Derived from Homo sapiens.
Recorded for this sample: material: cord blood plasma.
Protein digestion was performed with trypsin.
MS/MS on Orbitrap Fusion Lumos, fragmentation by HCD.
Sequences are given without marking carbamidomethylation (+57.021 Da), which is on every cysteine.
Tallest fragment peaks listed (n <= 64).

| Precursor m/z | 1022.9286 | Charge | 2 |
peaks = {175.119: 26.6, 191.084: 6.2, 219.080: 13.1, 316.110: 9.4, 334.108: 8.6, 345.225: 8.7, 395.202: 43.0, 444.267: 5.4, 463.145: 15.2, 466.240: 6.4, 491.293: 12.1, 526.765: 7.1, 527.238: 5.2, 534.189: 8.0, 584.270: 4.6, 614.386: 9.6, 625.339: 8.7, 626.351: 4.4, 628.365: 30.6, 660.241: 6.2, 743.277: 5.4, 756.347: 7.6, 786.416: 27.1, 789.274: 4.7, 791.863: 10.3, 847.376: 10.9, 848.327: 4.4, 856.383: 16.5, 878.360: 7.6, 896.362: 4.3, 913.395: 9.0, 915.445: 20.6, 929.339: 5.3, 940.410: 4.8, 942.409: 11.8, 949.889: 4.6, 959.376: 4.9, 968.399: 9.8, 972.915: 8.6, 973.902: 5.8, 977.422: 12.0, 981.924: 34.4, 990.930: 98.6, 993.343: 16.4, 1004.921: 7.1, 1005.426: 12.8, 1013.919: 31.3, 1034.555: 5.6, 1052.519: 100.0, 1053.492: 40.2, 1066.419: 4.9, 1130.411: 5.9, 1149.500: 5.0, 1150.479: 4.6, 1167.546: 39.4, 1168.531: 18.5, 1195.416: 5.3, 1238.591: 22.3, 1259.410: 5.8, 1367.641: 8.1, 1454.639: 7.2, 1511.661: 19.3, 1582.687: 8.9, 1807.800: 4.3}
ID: M(ox)ADEAGSEADHEGTHSTKR (99%)
Modified residues: oxidation on M1
Chemical formula: C79H125N27O35S
Error: -6.1 ppm
Explained intensity: 60%
Cleavages seen: 14 of 18
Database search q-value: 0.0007
Species: Homo sapiens
Observed mass: 2043.843 Da
Peak annotations: {"y1": 175.119, "a2": 191.084, "b2": 219.080, "b3": 334.108, "b4": 463.145, "y4": 491.293, "y9²⁺": 526.765, "b5": 534.189, "y10²⁺": 584.270, "y5": 628.365, "b7-H2O": 660.241, "y14²⁺": 756.347, "y7": 786.416, "b8-H2O": 789.274, "y15²⁺": 791.863, "y16-H2O²⁺": 847.376, "y16²⁺": 856.383, "y18-H2O²⁺": 940.410, "precursor-CH4SO²⁺": 990.930, "b10": 993.343, "precursor-H2O²⁺": 1013.919, "y9": 1052.519, "b11": 1130.411, "y10": 1167.546, "y11": 1238.591, "y12": 1367.641, "y13": 1454.639, "y14": 1511.661}